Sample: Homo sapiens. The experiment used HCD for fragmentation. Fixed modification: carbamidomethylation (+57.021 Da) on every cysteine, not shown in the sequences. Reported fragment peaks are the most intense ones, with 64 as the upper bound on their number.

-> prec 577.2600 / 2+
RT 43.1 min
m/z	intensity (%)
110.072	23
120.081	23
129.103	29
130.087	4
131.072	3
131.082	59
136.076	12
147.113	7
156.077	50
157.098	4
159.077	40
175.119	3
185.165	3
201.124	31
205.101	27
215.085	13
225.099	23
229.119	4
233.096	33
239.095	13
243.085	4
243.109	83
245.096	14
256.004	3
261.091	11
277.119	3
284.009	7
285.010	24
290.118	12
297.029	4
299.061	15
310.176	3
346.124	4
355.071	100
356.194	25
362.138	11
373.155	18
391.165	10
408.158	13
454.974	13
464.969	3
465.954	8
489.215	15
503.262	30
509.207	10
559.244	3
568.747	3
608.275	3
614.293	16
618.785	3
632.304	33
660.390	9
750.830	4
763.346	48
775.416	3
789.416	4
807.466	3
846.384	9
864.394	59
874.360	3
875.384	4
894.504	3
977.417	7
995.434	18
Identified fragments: y1 (156.077); y2 (243.109); y3 (356.194); y4 (503.262); y5 (632.304); y6 (763.346); y7 (864.394); y8 (995.434); b2 (159.077); b3 (290.118); b4 (391.165); y2-H2O (225.099); y5-H2O (614.293); y7-H2O (846.384); y8-H2O (977.417); y8-H2O²⁺ (489.215); b4-H2O (373.155); a2 (131.082); precursor-NH3²⁺ (568.747); IS internal (201.124); MT-CO internal (205.101); MT-H2O internal (215.085); MT internal (233.096); MQ(+0.98) internal (261.091); Q(+0.98)F internal (277.119); TMQ(+0.98) internal (362.138); MQ(+0.98)F internal (408.158); TMQ(+0.98)F internal (509.207); H immonium (110.072); F immonium (120.081)
Call: SAMTMQ(+0.98)FISH
Assignment confidence: 0.90
Precursor mass error: +9.6 ppm
Matched intensity: 70%
Bond coverage: 8 of 9